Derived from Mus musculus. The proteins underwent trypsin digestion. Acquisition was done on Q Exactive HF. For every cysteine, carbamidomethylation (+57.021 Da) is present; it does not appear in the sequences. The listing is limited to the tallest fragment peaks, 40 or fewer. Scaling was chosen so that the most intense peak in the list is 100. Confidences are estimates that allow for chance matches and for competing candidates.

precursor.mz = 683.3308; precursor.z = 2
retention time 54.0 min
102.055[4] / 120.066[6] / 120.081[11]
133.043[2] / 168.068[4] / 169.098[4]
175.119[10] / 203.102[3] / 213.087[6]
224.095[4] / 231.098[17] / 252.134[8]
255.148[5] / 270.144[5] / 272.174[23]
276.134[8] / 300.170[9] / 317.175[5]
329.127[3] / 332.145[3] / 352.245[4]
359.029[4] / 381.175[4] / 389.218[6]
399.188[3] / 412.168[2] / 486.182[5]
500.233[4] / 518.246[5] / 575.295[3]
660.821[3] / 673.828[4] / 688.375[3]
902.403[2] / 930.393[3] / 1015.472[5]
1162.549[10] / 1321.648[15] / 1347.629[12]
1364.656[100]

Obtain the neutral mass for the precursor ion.
(m/z − 1.00728) × 2 = 1364.647 Da.

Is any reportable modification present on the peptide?
No, there is none to report.

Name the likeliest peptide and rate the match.
WIFQLCPATET
Confidence in the match: high
Competing matches: none

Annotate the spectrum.
272.174 a2 | 231.098 y2-H2O | 120.081 immonium F | 1162.549 y10-NH3 | 300.170 b2 | 252.134 internal PAT-H2O | 389.218 internal IFQ | 120.066 y1 | 518.246 y5 | 270.144 internal PAT | 500.233 y5-H2O | 102.055 y1-H2O | 332.145 y3-H2O | 575.295 b4 | 399.188 internal PATE | 688.375 b5 | 329.127 internal CPA | 133.043 immonium C(cam) | 902.403 y8-NH3

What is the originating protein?
ABI family member 3 binding protein (Abi3bp, A0A338P6S8), residues 169 to 179.